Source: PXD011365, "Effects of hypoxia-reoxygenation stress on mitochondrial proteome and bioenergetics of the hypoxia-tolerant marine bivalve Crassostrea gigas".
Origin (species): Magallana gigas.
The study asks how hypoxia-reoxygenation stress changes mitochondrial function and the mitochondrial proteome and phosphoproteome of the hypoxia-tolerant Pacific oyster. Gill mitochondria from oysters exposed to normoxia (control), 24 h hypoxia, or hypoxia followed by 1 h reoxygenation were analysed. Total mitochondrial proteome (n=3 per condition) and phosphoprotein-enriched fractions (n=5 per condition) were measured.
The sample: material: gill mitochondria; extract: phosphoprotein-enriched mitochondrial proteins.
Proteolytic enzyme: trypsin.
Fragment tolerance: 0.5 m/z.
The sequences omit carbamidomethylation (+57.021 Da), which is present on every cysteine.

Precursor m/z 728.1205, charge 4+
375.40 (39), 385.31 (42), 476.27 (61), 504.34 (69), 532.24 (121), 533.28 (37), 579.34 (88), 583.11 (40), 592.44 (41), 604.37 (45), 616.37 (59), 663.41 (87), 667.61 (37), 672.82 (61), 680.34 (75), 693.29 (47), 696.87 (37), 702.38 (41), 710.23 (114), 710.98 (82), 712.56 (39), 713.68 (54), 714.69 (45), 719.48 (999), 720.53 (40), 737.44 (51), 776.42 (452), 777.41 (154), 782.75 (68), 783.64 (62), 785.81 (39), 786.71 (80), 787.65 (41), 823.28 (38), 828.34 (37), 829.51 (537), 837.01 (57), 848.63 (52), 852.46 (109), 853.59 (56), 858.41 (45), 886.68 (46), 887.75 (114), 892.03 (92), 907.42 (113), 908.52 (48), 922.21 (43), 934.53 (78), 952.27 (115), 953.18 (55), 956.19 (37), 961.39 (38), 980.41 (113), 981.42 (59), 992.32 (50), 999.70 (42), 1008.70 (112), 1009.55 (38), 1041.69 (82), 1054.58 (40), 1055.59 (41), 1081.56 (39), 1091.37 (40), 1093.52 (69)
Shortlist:
- HVTSPPFQLETTFHSTDGVVLHNFAK 99%
Modifications: none; Elemental formula: C133H197N35O39; Precursor error: +0.7 ppm; Cleavages seen: 8 of 25; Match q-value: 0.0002; Precursor neutral mass: 2908.453 Da; Order not fixed by the main ion series: H1-V2, T3-S4, P5-Q8, T12-V19, V20-L21, H22-K26
Interpreted peaks: 616.37 = y5 | 829.51 = y22 3+ | 837.01 = y15 2+ | 887.75 = y16 2+ | 892.03 = y24 3+ | 952.27 = y17 2+ | 1008.70 = y18 2+ | 1041.69 = b19 2+